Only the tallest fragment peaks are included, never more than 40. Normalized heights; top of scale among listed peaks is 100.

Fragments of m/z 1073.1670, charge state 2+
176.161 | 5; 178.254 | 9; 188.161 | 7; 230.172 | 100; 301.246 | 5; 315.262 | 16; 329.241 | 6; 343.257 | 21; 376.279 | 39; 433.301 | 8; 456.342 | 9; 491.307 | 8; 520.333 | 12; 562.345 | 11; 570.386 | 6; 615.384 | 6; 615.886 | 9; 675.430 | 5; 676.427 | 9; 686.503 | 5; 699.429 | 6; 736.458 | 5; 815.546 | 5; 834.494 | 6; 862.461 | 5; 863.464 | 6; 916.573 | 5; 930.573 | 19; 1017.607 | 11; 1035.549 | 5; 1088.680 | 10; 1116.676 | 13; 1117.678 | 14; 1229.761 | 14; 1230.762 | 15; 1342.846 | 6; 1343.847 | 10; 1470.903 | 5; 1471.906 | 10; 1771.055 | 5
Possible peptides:
1. [TMT6plex]-VK[TMT6plex]EDSVIIQIADK[TMT6plex]	0.99
Elemental formula: C88[13C]12H172N19[15N]3O28
Explained intensity: 64%
Protein match: Preprotein translocase, YajC subunit (Dhaf_3621, B8FQV1)
Position in protein: 60-72
Organism: Desulfitobacterium hafniense
Measured neutral mass: 2144.319 Da
Order taken from the database: none
Labelled peaks: 230.172 -> whole tag, 376.279 -> y(1)+, 930.573 -> b(4)+, 1230.762 -> b(7)+ 13C, 1229.761 -> b(7)+, 1117.678 -> b(6)+ 13C, 1116.676 -> b(6)+, 562.345 -> y(3)+, 1017.607 -> b(5)+, 1088.680 -> a(6)+, 491.307 -> y(2)+, 1342.846 -> b(8)+, 615.384 -> b(7)++, 329.241 -> b(1)+, 301.246 -> a(1)+, 686.503 -> b(2)+, 675.430 -> y(4)+, 916.573 -> y(6)+, 815.546 -> b(3)+, 1470.903 -> b(9)+

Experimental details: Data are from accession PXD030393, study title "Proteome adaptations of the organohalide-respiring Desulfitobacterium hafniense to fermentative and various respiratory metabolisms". The sample originates from Desulfitobacterium hafniense DCB-2. Conditions of this sample: strain: DCB-2; material: cells; extract: OFF-Gel peptide fraction; fraction: 02. Protease for the digest: trypsin. The measurements used Orbitrap Fusion Lumos as the mass spectrometer and HCD for fragmentation.